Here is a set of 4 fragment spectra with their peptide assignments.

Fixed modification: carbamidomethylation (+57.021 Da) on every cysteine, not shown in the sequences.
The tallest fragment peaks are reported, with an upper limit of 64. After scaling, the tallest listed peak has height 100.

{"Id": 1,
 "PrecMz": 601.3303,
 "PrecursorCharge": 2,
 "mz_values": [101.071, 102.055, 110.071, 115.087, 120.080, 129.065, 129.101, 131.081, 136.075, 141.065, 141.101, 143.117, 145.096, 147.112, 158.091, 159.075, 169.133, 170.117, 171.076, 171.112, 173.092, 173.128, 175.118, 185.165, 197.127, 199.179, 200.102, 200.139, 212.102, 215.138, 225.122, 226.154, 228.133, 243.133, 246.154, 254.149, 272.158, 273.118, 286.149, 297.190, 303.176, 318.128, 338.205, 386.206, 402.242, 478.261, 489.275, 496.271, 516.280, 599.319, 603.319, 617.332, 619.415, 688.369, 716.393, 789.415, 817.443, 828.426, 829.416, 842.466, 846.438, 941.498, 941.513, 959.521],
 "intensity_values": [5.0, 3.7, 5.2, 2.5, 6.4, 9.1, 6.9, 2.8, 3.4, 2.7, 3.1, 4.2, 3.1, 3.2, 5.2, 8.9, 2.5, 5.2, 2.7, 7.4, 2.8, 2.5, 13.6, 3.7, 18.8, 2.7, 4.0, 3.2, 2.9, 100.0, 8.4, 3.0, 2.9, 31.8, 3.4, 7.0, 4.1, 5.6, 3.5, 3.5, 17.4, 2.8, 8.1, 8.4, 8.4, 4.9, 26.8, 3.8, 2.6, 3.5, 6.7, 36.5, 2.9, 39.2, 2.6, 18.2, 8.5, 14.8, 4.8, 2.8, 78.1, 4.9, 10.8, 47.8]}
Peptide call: EILGTAQSVGAR
Conf.: 99%
Neutral mass: 1200.646 Da
Peak assignments: 215.14 a2+, 846.44 y9+, 959.52 y10+, 688.37 y7+, 617.33 y6+, 243.13 b2+, 489.28 y5+, 789.42 y8+, 303.18 y3+, 828.43 y9-H2O+, 175.12 y1+, 941.51 y10-H2O+, 129.07 int GA, 159.08 int GT, 225.12 b2-H2O+, 402.24 y4+, 386.21 y8-H2O++, 338.21 b3-H2O+, 171.11 int LG, 254.15 int LGT-H2O, 158.09 y1-NH3+, 101.07 immonium Q, 829.42 y9-NH3+, 143.12 int LG-CO, 272.16 int LGT, 200.10 int AQ, 496.27 b5-H2O+, 102.06 a1+, 286.15 y3-NH3+, 599.32 y6-H2O+, 246.15 y2+, 145.10 int TA-CO, 228.13 int VGA, 131.08 int GT-CO, 173.09 int TA, 141.07 int GT-H2O

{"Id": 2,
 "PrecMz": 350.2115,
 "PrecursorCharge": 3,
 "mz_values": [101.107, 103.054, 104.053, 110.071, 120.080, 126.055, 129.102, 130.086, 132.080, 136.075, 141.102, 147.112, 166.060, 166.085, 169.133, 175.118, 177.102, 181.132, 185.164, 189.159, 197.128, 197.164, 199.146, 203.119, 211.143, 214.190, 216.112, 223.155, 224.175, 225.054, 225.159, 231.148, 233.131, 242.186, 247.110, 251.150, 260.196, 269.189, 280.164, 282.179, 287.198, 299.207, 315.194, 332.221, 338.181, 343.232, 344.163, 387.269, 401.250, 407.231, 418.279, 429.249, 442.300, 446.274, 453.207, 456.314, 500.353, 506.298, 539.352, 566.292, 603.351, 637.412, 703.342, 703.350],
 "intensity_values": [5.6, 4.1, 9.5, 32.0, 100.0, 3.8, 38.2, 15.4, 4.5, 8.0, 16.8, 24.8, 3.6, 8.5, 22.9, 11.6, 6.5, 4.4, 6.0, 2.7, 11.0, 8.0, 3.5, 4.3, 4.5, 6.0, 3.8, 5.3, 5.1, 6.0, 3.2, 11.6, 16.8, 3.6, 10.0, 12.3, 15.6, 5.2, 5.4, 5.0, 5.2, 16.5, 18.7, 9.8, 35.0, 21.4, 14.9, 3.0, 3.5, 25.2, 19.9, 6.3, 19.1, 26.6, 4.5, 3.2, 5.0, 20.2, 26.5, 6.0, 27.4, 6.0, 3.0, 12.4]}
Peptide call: KIGFPVM(ox)IK
Conf.: 99%
Neutral mass: 1047.613 Da
Peak assignments: 120.08 immonium F, 129.10 y1-H2O+, 603.35 y5+, 446.27 b4+, 539.35 y5-CH4SO+, 407.23 y3+, 147.11 y1+, 169.13 int PV-CO, 343.23 y3-CH4SO+, 506.30 y4+, 418.28 a4+, 442.30 y4-CH4SO+, 141.10 b3-H2O++, 299.21 b3+, 260.20 y2+, 130.09 y1-NH3+, 344.16 int PVM(ox), 197.13 int PV, 247.11 int VM(ox), 104.05 immonium M, 429.25 b4-NH3+, 214.19 a2+, 101.11 a1+, 224.18 b2-H2O+, 282.18 b3-NH3+, 242.19 b2+, 225.16 b2-NH3+

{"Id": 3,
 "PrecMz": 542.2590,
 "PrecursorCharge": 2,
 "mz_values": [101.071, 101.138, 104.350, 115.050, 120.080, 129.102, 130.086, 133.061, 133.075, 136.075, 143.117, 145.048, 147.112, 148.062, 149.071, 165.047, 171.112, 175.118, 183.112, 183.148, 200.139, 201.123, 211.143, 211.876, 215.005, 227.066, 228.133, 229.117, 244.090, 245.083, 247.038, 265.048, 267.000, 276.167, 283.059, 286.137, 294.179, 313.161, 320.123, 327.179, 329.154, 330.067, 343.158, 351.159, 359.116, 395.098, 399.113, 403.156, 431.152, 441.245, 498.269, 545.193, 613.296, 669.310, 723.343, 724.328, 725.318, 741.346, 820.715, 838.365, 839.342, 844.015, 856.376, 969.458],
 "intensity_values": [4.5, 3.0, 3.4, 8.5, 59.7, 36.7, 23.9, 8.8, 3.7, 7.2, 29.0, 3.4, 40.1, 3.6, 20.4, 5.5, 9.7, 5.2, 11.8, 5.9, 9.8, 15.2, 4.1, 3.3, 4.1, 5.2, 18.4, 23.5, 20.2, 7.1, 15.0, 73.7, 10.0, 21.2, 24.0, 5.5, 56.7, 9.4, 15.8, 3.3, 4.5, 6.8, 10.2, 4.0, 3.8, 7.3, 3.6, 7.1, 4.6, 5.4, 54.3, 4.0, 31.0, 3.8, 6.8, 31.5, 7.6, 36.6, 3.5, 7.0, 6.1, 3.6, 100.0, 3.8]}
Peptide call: GGIDQDGFFK
Conf.: 99%
Neutral mass: 1082.503 Da
Peak assignments: 856.38 y7+, 120.08 immonium F, 294.18 y2+, 498.27 y4+, 147.11 y1+, 129.10 y1-H2O+, 741.35 y6+, 724.33 y6-NH3+, 613.30 y5+, 143.12 int GI-CO, 130.09 y1-NH3+, 229.12 int ID, 276.17 y2-H2O+, 244.09 int DQ, 228.13 b3+, 320.12 int DGF, 201.12 int ID-CO, 343.16 b4+, 200.14 a3+, 171.11 int GI, 115.05 b2+, 838.37 y7-H2O+, 723.34 y6-H2O+, 839.34 y7-NH3+, 286.14 int GID, 441.25 y3+, 101.07 immonium Q, 969.46 y8+, 359.12 int DQD

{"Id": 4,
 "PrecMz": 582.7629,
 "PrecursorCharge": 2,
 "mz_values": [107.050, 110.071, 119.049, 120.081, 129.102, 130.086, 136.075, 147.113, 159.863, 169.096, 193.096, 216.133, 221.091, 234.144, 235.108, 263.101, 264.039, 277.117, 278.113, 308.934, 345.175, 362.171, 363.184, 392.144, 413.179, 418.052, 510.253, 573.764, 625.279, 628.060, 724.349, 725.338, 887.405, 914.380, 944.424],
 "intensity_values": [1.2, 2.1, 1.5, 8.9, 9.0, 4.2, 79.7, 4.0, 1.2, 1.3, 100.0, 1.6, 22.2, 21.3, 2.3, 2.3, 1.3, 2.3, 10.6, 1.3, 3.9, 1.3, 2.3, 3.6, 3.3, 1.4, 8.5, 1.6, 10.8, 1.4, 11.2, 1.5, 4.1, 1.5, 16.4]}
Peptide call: GYGYVDFESK
Conf.: 99%
Neutral mass: 1163.511 Da
Peak assignments: 193.10 a2+, 136.08 immonium Y, 221.09 b2+, 234.14 y2+, 944.42 y8+, 724.35 y6+, 625.28 y5+, 278.11 b3+, 129.10 y1-H2O+, 120.08 immonium F, 510.25 y4+, 130.09 y1-NH3+, 887.41 y7+, 147.11 y1+, 345.18 y3-H2O+, 392.14 int DFE, 363.18 y3+, 263.10 int DF, 277.12 int FE, 235.11 int DF-CO, 573.76 parent-H2O++, 216.13 y2-H2O+, 362.17 int VDF

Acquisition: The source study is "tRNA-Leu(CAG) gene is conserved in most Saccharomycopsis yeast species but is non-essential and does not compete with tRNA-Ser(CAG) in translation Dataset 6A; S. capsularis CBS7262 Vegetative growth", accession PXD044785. Sample from Saccharomycopsis capsularis. Recorded for this sample: strain: CBS7262; material: cells; time: vegetative growth, 3 days; medium: YPD agar. The enzyme used for digestion was trypsin. The data come from Q Exactive. These are deconvoluted peaks, so an ion of higher charge, the precursor included, can appear at its 1+ m/z.